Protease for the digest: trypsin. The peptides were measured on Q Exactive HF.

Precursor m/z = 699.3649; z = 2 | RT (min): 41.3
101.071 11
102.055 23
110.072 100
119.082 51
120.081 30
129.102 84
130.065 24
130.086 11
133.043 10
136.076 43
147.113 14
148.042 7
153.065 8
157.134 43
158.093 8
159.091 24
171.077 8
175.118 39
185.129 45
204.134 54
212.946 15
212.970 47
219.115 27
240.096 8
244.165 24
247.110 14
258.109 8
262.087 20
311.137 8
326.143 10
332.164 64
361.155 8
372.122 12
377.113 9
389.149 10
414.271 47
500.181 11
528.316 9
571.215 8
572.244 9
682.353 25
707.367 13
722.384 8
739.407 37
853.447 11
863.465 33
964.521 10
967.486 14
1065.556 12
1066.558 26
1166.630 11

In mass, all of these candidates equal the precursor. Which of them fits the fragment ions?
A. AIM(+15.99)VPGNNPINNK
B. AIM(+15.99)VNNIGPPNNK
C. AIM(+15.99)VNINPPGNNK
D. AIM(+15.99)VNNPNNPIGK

D, which is AIM(+15.99)VNNPNNPIGK.

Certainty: 0.99
Fragment matches: y1-H2O 129.102; b3 332.164; y2 204.134; y4 414.271; b2 185.129; a2 157.134; y7 739.407; y10 1066.558; y1 147.113; y9 967.486; y8 853.447; y1-NH3 130.086; int NNP 326.143; y5 528.316; int M(+15.99)VN 361.155; y7-NH3 722.384